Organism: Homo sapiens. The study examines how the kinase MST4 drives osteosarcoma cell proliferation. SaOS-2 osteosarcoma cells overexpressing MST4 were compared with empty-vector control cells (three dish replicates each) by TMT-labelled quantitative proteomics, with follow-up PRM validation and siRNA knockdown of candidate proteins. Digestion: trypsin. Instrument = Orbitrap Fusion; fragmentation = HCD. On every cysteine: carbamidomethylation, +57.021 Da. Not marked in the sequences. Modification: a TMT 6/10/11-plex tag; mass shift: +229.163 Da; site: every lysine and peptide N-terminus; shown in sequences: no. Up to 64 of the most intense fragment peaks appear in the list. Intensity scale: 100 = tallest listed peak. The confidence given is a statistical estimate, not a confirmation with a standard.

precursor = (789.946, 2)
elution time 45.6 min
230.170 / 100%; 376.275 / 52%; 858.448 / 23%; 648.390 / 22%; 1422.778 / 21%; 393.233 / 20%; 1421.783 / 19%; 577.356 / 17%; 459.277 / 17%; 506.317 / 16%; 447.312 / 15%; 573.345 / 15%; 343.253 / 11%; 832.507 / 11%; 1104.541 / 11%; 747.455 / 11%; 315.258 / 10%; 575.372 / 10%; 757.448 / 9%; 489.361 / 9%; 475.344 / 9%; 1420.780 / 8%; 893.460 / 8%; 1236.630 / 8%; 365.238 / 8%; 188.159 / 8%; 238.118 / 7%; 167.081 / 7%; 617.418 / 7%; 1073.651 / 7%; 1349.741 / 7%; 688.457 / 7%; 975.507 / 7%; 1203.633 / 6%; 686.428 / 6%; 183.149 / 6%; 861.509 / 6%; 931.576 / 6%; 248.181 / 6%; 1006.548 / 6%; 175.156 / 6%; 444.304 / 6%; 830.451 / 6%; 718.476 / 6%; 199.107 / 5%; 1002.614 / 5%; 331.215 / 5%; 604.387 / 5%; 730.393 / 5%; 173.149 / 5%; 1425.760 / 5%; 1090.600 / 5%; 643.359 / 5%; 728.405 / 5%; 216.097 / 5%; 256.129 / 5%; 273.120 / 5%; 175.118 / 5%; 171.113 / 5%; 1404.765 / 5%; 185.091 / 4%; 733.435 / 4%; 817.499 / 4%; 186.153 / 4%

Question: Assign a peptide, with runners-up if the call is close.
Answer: LTELCEEVK (confidence 99%)

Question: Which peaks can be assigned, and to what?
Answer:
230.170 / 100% tag ion; 376.275 / 52% y1; 858.448 / 23% n/a; 648.390 / 22% n/a; 1422.778 / 21% n/a; 393.233 / 20% n/a; 1421.783 / 19% n/a; 577.356 / 17% n/a; 459.277 / 17% n/a; 506.317 / 16% n/a; 447.312 / 15% n/a; 573.345 / 15% b3; 343.253 / 11% b1; 832.507 / 11% n/a; 1104.541 / 11% b7; 747.455 / 11% n/a; 315.258 / 10% a1; 575.372 / 10% n/a; 757.448 / 9% n/a; 489.361 / 9% n/a; 475.344 / 9% y2; 1420.780 / 8% n/a; 893.460 / 8% y5; 1236.630 / 8% y8; 365.238 / 8% n/a; 188.159 / 8% n/a; 238.118 / 7% n/a; 167.081 / 7% n/a; 617.418 / 7% n/a; 1073.651 / 7% n/a; 1349.741 / 7% n/a; 688.457 / 7% n/a; 975.507 / 7% b6; 1203.633 / 6% b8; 686.428 / 6% b4; 183.149 / 6% n/a; 861.509 / 6% n/a; 931.576 / 6% n/a; 248.181 / 6% n/a; 1006.548 / 6% y6; 175.156 / 6% n/a; 444.304 / 6% b2; 830.451 / 6% n/a; 718.476 / 6% n/a; 199.107 / 5% n/a; 1002.614 / 5% n/a; 331.215 / 5% n/a; 604.387 / 5% y3; 730.393 / 5% n/a; 173.149 / 5% n/a; 1425.760 / 5% n/a; 1090.600 / 5% n/a; 643.359 / 5% n/a; 728.405 / 5% n/a; 216.097 / 5% n/a; 256.129 / 5% n/a; 273.120 / 5% n/a; 175.118 / 5% n/a; 171.113 / 5% n/a; 1404.765 / 5% n/a; 185.091 / 4% n/a; 733.435 / 4% y4; 817.499 / 4% n/a; 186.153 / 4% n/a